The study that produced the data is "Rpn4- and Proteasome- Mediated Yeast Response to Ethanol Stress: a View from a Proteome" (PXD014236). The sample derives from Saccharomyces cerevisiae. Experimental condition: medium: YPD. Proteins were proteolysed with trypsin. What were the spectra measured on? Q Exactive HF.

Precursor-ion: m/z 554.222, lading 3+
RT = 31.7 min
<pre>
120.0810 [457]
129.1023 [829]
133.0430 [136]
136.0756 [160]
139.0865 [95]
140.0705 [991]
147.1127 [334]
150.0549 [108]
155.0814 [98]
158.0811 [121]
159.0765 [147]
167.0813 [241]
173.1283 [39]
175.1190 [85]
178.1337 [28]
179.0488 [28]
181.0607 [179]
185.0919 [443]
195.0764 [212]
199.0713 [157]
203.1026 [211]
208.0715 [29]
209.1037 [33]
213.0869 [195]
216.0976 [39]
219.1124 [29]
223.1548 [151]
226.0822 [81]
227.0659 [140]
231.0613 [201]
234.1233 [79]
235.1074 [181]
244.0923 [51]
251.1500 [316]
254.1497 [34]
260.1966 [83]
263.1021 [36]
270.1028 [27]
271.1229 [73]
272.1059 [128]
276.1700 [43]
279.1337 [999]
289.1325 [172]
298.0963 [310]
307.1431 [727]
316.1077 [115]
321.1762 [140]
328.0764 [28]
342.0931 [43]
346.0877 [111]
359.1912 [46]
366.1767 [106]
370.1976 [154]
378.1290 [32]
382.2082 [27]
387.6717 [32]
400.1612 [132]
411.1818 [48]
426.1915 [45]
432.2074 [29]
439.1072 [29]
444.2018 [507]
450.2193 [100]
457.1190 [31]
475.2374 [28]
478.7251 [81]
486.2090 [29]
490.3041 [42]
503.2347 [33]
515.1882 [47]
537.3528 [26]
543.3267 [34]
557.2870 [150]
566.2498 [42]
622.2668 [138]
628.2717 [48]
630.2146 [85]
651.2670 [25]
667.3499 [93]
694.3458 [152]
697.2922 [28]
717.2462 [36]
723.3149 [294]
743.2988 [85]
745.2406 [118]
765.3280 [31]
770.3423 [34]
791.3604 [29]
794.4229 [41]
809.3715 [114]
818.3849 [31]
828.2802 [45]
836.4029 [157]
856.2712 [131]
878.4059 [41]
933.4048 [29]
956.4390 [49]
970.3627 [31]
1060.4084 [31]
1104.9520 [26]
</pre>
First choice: ETEDDDFDHLHC[Carbamidomethyl]K
P(correct): 99%
Matched intensity: 35%
Backbone bonds with an ion: 8 of 12
From protein: Respiratory growth induced protein 1 (RGI1, P40043)
Location: 38-50
Species: Saccharomyces cerevisiae
Specificity: one end was not made by the enzyme
What each peak is: 120.0810 immonium F | 129.1023 y1-18 | 133.0430 immonium C(cam) | 147.1127 y1 | 203.1026 a2 | 213.0869 b2-18 | 289.1325 y2-18 | 307.1431 y2 | 346.0877 internal DDD | 366.1767 internal DHL | 378.1290 internal DDF | 400.1612 internal FDH | 411.1818 internal LHC[Carbamidomethyl] | 426.1915 y3-18 | 444.2018 y3 | 478.7251 y7^2+ | 503.2347 internal DHLH | 515.1882 internal DFDH | 557.2870 y4 | 651.2670 y10^2+ | 694.3458 y5 | 791.3604 y6-18 | 809.3715 y6 | 956.4390 y7